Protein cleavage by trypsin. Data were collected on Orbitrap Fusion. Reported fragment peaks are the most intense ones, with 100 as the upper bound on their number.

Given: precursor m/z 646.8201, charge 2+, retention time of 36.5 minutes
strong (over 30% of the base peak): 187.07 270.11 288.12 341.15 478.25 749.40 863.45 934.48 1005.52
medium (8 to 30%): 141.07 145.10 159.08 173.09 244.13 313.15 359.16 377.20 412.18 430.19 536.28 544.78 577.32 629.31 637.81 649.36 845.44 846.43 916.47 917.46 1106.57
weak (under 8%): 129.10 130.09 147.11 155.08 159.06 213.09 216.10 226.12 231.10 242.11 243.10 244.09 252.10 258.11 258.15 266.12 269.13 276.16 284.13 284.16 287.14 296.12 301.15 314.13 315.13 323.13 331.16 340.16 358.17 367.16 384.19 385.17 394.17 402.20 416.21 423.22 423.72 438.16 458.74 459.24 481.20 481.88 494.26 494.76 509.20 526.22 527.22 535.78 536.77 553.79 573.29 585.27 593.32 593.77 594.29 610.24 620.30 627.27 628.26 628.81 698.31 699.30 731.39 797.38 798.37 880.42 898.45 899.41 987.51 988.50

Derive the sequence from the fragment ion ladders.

The neutral mass of the precursor (m/z 646.8201, 2+) is 1291.626 Da.

y series read C-terminus first; origin at water plus a proton (19.018):
y1 147.11: +128.09 = K
y2 276.16: +129.05 = E
y3 377.20: +101.04 = T
y4 478.25: +101.05 = T
y5 577.32: +99.07 = V
y7 749.40: +172.08 = possibly A + T
y8 863.45: +114.05 = N
y9 934.48: +71.03 = A
y10 1005.52: +71.04 = A
y11 1106.57: +101.05 = T
Going from the last y ion to the whole peptide (MH+): 186.06 = possibly W, or A + D, or E + G

Reading from the N-terminal end, the b series starts at a proton (1.007):
b ion 187.07: +186.06 = possibly W, or A + D, or E + G
b ion 288.12: +101.05 = T
b ion 359.16: +71.04 = A
b ion 430.19: +71.03 = A

From these steps alone: <gap 186.06>TAAN<gap 172.08>VTTEK.

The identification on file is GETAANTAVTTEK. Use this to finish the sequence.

GE accounts for the 186.06 gap (calc. 186.064).
TA accounts for the 172.08 gap (calc. 172.085).
Its calculated mass is 1291.626 Da, and the precursor gives 1291.626.

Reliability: confident
Fragment matches:
* 129.10 = y1-H2O
* 130.09 = y1-NH3
* 145.10 = internal-TA-CO
* 147.11 = y1
* 155.08 = internal-TA-H2O
* 159.08 = a2
* 173.09 = internal-TA
* 187.07 = b2
* 213.09 = internal-ET-H2O
* 216.10 = internal-NT
* 226.12 = internal-TAA-H2O
* 231.10 = internal-ET
* 244.13 = internal-TAA
* 258.15 = y2-H2O
* 269.13 = internal-ANT-H2O
* 270.11 = b3-H2O
* 276.16 = y2
* 287.14 = internal-ANT
* 288.12 = b3
* 331.16 = a4
* 341.15 = b4-H2O
* 358.17 = internal-TAAN
* 359.16 = b4
* 377.20 = y3
* 402.20 = a5
* 412.18 = b5-H2O
* 423.22 = y8-H2O(2+)
* 430.19 = b5
* 458.74 = y9-H2O(2+)
* 459.24 = y9-NH3(2+)
* 478.25 = y4
* 494.26 = y10-H2O(2+)
* 494.76 = y10-H2O(2+) iso1
* 526.22 = b6-H2O
* 544.78 = y11-H2O(2+)
* 553.79 = y11(2+)
* 577.32 = y5
* 627.27 = b7-H2O
* 637.81 = p-H2O(2+)
* 698.31 = b8-H2O
* 731.39 = y7-H2O
* 749.40 = y7
* 797.38 = b9-H2O
* 845.44 = y8-H2O
* 846.43 = y8-NH3
* 863.45 = y8
* 899.41 = b10-NH3
* 916.47 = y9-H2O
* 917.46 = y9-NH3
* 934.48 = y9
* 987.51 = y10-H2O
* 988.50 = y10-NH3
* 1005.52 = y10
* 1106.57 = y11